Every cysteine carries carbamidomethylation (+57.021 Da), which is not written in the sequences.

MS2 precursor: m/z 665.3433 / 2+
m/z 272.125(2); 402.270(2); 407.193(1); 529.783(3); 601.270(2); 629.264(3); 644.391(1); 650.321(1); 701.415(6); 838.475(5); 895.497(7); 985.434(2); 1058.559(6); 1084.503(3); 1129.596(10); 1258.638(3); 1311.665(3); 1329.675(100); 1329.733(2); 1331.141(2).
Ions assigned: y4+ 402.270 | y6+ 644.391 | y7+ 701.415 | y8+ 838.475 | y9+ 895.497 | y10+ 1058.559 | y10++ 529.783 | y11+ 1129.596 | y12+ 1258.638 | b3+ 272.125 | b6+ 629.264 | b10+ 985.434 | b11+ 1084.503 | a6+ 601.270 | prec+ 1329.675
Matches:
#1 AEAYGHGLEGVVK [99%]
Mods: none; Formula: C59H92N16O19; Calculated mass: 1328.6725 Da; Precursor mass error: -0.3 ppm; Intensity explained: 95%; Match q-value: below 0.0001; Organism: Akkermansia muciniphila

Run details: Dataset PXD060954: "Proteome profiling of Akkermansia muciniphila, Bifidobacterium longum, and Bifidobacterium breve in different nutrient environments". The sample under study is from Akkermansia muciniphila ATCC BAA-835. Experimental condition: strain: ATCC BAA-835; treatment: monoculture; medium: BHI base medium; material: cell pellet; time: 24 h. The protein sample was treated with trypsin for digestion. Recorded on timsTOF Pro.